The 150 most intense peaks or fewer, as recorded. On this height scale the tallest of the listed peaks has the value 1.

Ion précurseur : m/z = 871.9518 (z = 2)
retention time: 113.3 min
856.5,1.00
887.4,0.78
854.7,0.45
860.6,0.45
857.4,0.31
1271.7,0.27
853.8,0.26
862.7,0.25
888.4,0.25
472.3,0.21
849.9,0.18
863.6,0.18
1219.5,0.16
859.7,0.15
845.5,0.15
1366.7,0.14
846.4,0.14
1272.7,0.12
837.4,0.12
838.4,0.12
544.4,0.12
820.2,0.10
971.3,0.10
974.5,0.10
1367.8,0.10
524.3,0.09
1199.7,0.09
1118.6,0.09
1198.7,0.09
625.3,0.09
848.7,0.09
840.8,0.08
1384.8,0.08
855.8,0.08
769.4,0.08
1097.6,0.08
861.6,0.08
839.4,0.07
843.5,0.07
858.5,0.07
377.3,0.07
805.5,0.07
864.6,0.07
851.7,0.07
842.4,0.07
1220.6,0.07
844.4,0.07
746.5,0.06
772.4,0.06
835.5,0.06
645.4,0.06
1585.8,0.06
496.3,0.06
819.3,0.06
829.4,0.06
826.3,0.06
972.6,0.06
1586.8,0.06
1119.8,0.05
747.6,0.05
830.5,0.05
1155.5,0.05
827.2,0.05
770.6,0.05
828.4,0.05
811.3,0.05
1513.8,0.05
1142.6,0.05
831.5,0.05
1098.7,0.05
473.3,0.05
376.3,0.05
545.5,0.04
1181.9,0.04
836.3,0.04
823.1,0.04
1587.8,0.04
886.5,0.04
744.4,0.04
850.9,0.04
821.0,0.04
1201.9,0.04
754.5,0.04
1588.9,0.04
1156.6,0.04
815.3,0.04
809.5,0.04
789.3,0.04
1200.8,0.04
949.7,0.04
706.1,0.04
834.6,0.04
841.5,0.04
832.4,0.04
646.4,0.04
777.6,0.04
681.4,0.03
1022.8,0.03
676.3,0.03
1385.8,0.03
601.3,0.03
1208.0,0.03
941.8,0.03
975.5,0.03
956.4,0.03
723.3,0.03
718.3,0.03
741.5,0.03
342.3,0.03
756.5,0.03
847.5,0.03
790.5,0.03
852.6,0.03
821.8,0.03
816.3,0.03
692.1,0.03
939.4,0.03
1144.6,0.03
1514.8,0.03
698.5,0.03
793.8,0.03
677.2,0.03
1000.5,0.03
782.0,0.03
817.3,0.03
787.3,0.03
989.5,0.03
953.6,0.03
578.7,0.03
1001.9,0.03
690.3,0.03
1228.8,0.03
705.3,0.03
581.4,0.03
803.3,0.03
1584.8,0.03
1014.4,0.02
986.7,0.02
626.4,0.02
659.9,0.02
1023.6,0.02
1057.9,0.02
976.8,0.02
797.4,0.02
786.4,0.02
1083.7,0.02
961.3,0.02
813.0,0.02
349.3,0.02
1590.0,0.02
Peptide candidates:
- [+229.1629]-FFTFDSPAELPSR 0.99
Modifications: a TMT 6/10/11-plex tag on the N-terminus | Chemical formula: C79[13C]4H120N17[15N]O23 | Monoisotopic mass: 1741.8878 Da | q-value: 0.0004 | Taxon: Homo sapiens | Precursor neutral mass: 1741.889 Da | Order taken from the database: F1-F2, P7-A8, P11-R13
Matched peaks:
349.3: a1
472.3: y4
473.3: y4 isotope
496.3: a2
524.3: b2
625.3: b3
626.4: b3 isotope
744.4: a4
754.5: b4-18
769.4: y7
770.6: y7 isotope
772.4: b4
838.4: y8-18
856.5: y8
857.4: y8 isotope
862.7: precursor-18^2
887.4: b5
888.4: b5 isotope
974.5: b6
975.5: b6 isotope
1118.6: y10
1119.8: y10 isotope
1142.6: b8
1219.5: y11
1220.6: y11 isotope
1271.7: b9
1272.7: b9 isotope
1366.7: y12 or b10-18
1384.8: b10
1385.8: b10 isotope

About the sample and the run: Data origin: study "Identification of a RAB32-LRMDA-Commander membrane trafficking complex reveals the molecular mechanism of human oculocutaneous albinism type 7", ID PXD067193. Species of origin: Homo sapiens. Conditions of this sample: material: GFP-trap pulldown from cultured cells; treatment: GFP-trap pull-down; method: TMT 10plex, high-pH fractionated, SPS-MS3, Proteome Discoverer result file. Digestion was done with trypsin. Fragmentation by CID. Expect fragment mass errors of up to 0.5 m/z.